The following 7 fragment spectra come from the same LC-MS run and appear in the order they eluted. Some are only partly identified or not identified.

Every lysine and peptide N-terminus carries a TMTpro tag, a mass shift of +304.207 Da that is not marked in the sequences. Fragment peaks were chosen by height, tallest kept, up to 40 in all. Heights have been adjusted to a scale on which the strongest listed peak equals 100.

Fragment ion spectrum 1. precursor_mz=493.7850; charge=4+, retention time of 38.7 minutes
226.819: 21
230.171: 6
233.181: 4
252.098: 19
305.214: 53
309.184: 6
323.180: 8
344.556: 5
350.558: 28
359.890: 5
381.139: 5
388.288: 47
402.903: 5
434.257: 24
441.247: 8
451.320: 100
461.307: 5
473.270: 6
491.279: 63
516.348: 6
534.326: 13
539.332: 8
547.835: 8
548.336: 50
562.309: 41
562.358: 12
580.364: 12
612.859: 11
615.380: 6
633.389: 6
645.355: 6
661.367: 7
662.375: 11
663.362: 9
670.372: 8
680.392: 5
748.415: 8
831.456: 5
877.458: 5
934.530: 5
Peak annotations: 451.320 y1 | 580.364 y2 | 748.415 y4 | 877.458 y5 | 434.257 b1 | 491.279 b2 | 663.362 b4 | 548.336 b5++ | 612.859 b6++ | 661.367 b7++ | 562.358 y2-H2O | 633.389 y3-H2O | 473.270 b2-H2O | 645.355 b4-H2O | 539.332 b5-H2O++ | 534.326 a3 | 305.214 cleaved tag
Candidate peptides: {"EGATKED(-18.01)AEK": "60%", "EGATKEDAE(-18.01)K": "20%"}

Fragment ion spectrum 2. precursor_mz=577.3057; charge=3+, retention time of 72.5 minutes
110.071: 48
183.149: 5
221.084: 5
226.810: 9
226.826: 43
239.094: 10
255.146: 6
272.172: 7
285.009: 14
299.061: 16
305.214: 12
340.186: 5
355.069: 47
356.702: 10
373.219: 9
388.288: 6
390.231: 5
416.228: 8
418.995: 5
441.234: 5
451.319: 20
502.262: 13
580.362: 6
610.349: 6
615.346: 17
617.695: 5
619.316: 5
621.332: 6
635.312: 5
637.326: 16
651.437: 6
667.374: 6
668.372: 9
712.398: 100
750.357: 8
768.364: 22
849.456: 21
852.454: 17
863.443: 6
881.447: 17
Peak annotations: 272.172 y2 | 373.219 y3 | 502.262 y4 | 615.346 y5 | 712.398 y6 | 356.702 y6++ | 849.456 y7 | 637.326 b2 | 768.364 b3 | 881.447 b4 | 255.146 y2-NH3 | 416.228 y7-H2O++ | 619.316 b2-H2O | 750.357 b3-H2O | 863.443 b4-H2O | 340.186 int(PLE) | 441.234 int(PLET) | 110.071 immonium H | 305.214 cleaved tag
Candidate peptides: {"W(+31.99)NMLHPLETPR": "90%"}

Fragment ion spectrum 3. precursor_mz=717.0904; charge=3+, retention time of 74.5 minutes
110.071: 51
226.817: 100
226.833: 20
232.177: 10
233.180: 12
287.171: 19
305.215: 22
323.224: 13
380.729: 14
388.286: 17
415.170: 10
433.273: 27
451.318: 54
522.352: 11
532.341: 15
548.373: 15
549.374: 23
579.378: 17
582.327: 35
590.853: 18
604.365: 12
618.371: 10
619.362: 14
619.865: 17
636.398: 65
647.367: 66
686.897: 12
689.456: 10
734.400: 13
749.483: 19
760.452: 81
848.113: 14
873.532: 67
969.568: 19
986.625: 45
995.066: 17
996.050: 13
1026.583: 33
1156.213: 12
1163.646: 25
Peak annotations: 451.318 y1 | 579.378 y2 | 636.398 y3 | 749.483 y4 | 969.568 y6 | 1026.583 y7 | 1163.646 y8 | 582.327 y8++ | 433.273 b1 | 532.341 b2 | 647.367 b3 | 760.452 b4 | 873.532 b5 | 986.625 b6 | 590.853 b8++ | 619.362 b9++ | 686.897 y10-NH3++ | 415.170 int(HGGY) | 110.071 immonium H | 305.215 cleaved tag | 619.865 b9++ isotope
Candidate peptides: {"QVDLIIHGGYLGQK": "99%"}

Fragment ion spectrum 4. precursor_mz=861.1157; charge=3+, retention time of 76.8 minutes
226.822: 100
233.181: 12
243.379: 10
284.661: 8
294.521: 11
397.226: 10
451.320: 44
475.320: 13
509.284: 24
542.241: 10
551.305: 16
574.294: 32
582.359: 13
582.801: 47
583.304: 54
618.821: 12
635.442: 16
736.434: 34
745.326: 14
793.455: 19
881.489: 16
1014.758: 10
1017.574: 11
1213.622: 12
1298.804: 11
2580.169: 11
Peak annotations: 451.320 y1 | 582.359 y2 | 736.434 y4 | 793.455 y5 | 475.320 b2
Candidate peptides: {"GISNLNNM(+15.99)AMFSVSGPGMK isolated at M+2": "85%"}

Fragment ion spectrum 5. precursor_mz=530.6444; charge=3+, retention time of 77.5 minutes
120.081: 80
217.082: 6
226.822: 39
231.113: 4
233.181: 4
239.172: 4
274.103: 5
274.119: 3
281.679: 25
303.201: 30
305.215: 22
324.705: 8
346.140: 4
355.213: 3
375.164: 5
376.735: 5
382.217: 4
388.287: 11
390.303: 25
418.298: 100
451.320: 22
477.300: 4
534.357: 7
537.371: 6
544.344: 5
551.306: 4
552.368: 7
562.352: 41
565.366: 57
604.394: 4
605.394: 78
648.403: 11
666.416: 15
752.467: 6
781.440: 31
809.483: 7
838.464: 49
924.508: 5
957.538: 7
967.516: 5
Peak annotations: 451.320 y1 | 534.357 y2 | 605.394 y3 | 303.201 y3++ | 752.467 y4 | 376.735 y4++ | 809.483 y5 | 924.508 y6 | 418.298 b1 | 565.366 b2 | 666.416 b3 | 781.440 b4 | 838.464 b5 | 648.403 b3-H2O | 967.516 b6-H2O | 390.303 a1 | 537.371 a2 | 217.082 int(TD) | 274.103 int(TDG) | 120.081 immonium F | 305.215 cleaved tag
Candidate peptides: {"IFTDGFAT(-18.01)K": "75%"}

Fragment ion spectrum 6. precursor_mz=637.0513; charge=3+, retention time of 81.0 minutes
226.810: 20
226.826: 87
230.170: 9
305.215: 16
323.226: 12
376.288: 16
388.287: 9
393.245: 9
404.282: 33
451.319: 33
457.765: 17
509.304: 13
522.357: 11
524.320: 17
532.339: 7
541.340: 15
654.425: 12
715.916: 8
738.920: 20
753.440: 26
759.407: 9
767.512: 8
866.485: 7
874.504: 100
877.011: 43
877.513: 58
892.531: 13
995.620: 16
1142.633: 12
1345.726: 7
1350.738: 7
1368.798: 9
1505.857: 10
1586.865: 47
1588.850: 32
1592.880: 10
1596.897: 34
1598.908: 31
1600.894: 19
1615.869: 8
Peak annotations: 451.319 y1 | 457.765 y5++ | 1142.633 y7 | 1368.798 y9 | 1505.857 y10 | 753.440 y10++ | 404.282 b1 | 541.340 b2 | 654.425 b3 | 767.512 b4 | 995.620 b6 | 376.288 a1 | 305.215 cleaved tag
Candidate peptides: {"VHLLLDEALQK + a sodium ion in place of a proton (+21.982 Da) (site open)": "90%"}

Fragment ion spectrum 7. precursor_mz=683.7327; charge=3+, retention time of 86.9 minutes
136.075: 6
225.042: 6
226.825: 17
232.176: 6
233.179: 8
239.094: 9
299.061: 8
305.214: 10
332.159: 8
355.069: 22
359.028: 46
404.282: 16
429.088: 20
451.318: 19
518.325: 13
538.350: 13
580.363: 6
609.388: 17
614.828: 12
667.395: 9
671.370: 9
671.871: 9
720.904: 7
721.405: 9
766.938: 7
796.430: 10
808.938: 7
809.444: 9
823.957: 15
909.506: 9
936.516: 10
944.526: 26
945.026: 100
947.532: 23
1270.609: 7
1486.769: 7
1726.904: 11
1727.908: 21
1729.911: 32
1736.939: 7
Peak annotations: 451.318 y1 | 538.350 y2 | 609.388 y3 | 404.282 b1 | 518.325 b2 | 305.214 cleaved tag
Candidate peptides: {"VNPETTLFLVASK plus a sodium ion in place of a proton (+21.982 Da), site not determined": "40%"}

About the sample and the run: The sample was digested using trypsin. The peptides were measured on Orbitrap Fusion Lumos.